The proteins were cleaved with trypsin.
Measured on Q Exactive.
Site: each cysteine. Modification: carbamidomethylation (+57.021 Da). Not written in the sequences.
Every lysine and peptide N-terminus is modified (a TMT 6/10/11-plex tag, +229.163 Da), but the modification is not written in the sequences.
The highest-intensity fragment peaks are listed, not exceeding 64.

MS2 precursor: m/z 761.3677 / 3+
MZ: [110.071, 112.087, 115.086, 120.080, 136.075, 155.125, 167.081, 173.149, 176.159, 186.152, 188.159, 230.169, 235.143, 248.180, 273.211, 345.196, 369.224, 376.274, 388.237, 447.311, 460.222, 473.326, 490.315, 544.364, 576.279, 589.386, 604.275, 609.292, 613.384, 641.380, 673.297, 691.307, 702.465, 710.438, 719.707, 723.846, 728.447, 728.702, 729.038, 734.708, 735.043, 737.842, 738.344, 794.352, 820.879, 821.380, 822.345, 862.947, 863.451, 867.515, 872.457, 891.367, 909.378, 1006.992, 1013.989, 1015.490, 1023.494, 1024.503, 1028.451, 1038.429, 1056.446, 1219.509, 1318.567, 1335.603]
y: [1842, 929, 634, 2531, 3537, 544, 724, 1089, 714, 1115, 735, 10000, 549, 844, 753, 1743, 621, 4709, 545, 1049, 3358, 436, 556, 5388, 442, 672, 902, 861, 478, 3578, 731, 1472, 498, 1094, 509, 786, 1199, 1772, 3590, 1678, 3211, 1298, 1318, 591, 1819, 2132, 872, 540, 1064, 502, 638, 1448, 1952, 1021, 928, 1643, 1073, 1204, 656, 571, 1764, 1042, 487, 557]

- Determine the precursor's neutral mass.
  (m/z − 1.00728) × 3 = 2281.081 Da.

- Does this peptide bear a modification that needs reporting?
  Yes, it has phosphorylation on S13.

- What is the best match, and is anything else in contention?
  DDGSSMSFYVRPS[Phospho]PAK (secure, 99%)

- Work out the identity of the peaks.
  imm(R-NH3) (112.09), imm(F) (120.08), imm(Y) (136.08), whole tag (230.17), b1 (345.20), y1 (376.27), y2 (447.31), b2 (460.22), y3 (544.36), a4 (576.28), b4 (604.28), y4-H3PO4 (613.38), b5-H2O (673.30), b5 (691.31), y5-H3PO4 (710.44), parent-H3PO4+++ (728.70), parent-H3PO4+++ iso1 (729.04), b11++ (737.84), b11++ iso1 (738.34), a6 (794.35), b13-H3PO4++ (820.88), b13-H3PO4++ iso1 (821.38), b6 (822.35), y14-H3PO4++ (862.95), y14-H3PO4++ iso1 (863.45), b7-H2O (891.37), b7 (909.38), a8 (1028.45), b8-H2O (1038.43), b8 (1056.45), b9 (1219.51), b10 (1318.57)

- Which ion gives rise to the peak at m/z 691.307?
  The m/z 691.307 peak is b5, meaning the first 5 residues (DDGSS), charge 1+.